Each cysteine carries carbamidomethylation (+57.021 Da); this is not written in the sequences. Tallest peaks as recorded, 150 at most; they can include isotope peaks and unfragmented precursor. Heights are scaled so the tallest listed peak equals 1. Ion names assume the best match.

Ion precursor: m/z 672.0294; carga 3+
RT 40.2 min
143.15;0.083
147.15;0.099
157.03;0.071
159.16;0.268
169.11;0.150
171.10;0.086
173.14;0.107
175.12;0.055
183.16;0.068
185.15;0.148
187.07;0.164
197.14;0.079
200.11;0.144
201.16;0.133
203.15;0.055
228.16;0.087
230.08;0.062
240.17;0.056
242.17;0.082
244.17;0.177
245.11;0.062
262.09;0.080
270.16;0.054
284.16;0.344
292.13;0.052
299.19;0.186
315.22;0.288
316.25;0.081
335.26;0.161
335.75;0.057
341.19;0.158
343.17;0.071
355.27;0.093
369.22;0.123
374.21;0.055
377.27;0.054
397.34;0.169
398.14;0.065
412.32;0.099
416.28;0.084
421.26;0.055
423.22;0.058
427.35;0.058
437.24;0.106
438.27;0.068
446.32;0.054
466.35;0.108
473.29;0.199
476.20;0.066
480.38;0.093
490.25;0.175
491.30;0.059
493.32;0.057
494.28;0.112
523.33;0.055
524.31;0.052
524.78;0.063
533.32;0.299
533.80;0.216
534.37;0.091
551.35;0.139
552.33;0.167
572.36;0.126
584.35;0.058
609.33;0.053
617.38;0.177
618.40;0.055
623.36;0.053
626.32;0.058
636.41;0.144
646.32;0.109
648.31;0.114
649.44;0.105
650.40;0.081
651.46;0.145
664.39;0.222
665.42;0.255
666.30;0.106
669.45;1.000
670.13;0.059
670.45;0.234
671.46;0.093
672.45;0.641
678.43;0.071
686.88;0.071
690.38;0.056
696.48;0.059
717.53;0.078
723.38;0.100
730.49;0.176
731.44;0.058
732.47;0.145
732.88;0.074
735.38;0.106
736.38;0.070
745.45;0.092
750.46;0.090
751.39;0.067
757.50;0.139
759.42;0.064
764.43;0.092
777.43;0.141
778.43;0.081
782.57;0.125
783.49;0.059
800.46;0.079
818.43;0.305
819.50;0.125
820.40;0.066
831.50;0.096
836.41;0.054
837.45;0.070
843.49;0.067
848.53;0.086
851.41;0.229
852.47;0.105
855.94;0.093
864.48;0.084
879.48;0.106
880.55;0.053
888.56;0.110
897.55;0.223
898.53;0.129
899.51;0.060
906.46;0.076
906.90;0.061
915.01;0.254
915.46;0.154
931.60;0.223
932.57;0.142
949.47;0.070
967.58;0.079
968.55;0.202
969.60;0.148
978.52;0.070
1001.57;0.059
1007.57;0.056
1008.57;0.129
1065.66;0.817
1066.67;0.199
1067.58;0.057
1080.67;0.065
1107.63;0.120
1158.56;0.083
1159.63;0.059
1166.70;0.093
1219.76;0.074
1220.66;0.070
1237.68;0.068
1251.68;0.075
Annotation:
147.15 → y1
315.22 → y3
416.28 → y4
473.29 → y5
572.36 → y6
669.45 → y7
335.26 → y7++
782.57 → y8
897.55 → y9
968.55 → y10
1065.66 → y11
533.32 → y11++
1166.70 → y12
1237.68 → y13
664.39 → b7
777.43 → b8
848.53 → b9
949.47 → b10
651.46 → y7-H2O
183.16 → b2-H2O
240.17 → b3-H2O
646.32 → b7-H2O
759.42 → b8-H2O
173.14 → a2
778.43 → b8 iso1
783.49 → y8 iso1
898.53 → y9 iso1
969.60 → y10 iso1
1066.67 → y11 iso1
Ranking:
  ISGFMAGIATPADLPVGTPAK | 0.99
Molecular formula: C91H148N22O27S
Species: Nitrosopumilus maritimus
Neutral mass: 2013.066 Da
Order taken from the database: I1-G7, P19-A20

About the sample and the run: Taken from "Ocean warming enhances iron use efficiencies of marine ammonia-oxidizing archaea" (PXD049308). Derived from Nitrosopumilus maritimus SCM1. The sample: strain: SCM1; material: whole cells; medium: trace metal clean medium with 1 mM ammonia. Proteins were cut into peptides with trypsin. The mass spectrometer used for acquisition was Orbitrap Fusion. Fragment m/z values are accurate only to about 0.5.